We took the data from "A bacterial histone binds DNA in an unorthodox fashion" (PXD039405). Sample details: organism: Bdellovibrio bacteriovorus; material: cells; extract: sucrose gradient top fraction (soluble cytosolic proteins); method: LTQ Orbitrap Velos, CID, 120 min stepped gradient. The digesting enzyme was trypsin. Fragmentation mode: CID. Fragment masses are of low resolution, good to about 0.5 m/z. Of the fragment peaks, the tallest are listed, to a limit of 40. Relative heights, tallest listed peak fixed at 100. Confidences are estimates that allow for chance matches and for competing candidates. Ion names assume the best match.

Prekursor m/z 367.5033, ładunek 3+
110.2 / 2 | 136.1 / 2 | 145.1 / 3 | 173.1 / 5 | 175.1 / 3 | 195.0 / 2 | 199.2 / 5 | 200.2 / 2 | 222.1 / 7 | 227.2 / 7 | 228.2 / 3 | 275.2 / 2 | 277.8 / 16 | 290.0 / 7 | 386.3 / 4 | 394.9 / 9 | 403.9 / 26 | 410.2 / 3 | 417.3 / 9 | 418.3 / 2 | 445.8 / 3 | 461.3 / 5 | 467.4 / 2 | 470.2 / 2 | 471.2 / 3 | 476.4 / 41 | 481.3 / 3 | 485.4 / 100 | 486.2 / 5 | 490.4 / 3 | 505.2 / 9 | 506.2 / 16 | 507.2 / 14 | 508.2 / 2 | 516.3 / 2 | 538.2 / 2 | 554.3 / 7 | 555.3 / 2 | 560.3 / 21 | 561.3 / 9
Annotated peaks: y1 at 175.1 | y3 at 417.3 | y4 at 554.3 | y4++ at 277.8 | y6++ at 403.9 | y7++ at 485.4 | b3 at 410.2 | y6-H2O++ at 394.9 | y7-H2O++ at 476.4 | imm. Y at 136.1 | y3 isotope at 418.3 | y4 isotope at 555.3
Candidates:
1. MYDHHLER	firm
Mods: none
Elemental formula: C47H69N15O14S
Bond coverage: 6 of 7
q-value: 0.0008
Source protein: Octaprenyl diphosphate synthase (B9G79_15600, A0A1Z3NBS1)
Taxon: Bdellovibrio bacteriovorus
Measured neutral mass: 1099.488 Da
Stretches of unproven order: L6-E7